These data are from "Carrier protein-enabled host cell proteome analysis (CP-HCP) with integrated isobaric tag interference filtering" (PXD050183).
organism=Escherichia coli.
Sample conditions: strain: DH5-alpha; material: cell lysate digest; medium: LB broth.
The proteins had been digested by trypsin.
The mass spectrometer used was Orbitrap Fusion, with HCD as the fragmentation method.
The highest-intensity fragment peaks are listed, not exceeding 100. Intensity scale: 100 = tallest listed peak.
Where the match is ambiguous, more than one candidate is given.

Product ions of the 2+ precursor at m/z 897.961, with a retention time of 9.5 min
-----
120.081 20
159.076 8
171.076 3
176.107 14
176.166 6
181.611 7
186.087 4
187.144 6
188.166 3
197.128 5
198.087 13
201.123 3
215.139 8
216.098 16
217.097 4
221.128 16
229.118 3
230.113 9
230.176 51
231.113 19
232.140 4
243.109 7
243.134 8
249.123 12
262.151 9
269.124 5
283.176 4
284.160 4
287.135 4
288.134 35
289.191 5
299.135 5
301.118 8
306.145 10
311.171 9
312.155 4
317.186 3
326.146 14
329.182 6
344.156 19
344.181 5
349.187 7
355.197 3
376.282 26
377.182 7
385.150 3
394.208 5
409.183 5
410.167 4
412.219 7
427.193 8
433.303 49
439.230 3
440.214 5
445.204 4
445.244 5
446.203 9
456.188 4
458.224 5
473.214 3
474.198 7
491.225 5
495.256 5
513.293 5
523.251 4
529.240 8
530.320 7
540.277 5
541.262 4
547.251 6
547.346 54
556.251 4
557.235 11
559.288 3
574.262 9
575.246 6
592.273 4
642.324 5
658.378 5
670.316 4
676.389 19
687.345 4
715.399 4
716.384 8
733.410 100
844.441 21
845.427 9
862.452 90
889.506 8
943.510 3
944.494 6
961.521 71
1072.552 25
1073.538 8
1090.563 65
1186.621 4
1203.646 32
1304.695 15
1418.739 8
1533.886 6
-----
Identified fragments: y1 +K(tmt) (376.282); y2 +G (433.303); y3 +N (547.346); y4 +E (676.389); y5 +G (733.410); y6 +E (862.452); y7 +V (961.521); y8 +E (1090.563); y9 +L (1203.646); y10 +T (1304.695); y11 +N (1418.739); b2 +FT (249.123); b3 +G (306.145); b4 +A (377.182); b5 +N (491.225); b6 +T (592.273); y3-NH3 (530.320); y4-H2O (658.378); y5-H2O (715.399); y5-NH3 (716.384); y6-H2O (844.441); y6-NH3 (845.427); y7-H2O (943.510); y7-NH3 (944.494); y8-H2O (1072.552); y8-NH3 (1073.538); y9-NH3 (1186.621); b2-H2O (231.113); b3-H2O (288.134); b5-H2O (473.214); b5-NH3 (474.198); b6-H2O (574.262); b6-NH3 (575.246); b7-H2O (687.345); a2 (221.128); a4 (349.187); int. TG (159.076); int. AN (186.087); int. TL-CO (187.144); int. TL-H2O (197.128); int. NT-H2O (198.087); int. EV-CO (201.123); int. TL (215.139); int. NT (216.098); int. EV (229.118); int. TGA (230.113); int. GAN (243.109); int. LE (243.134); int. ANT-H2O (269.124); int. ANT (287.135); int. GEN (301.118); int. NTL-H2O (311.171); int. NTL (329.182); int. TGAN (344.156); int. TLE (344.181); int. NTLE (458.224); imm(F) (120.081)
Rank 1: FTGANTLEVEGENGK(tmt) (99%)
PTMs: a TMT 6/10/11-plex tag on K15
Matched intensity: 77%
Bond coverage: 13 of 14
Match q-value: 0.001
Species: Escherichia coli
Measured neutral mass: 1793.907 Da
Order not fixed by the main ion series: F1-T2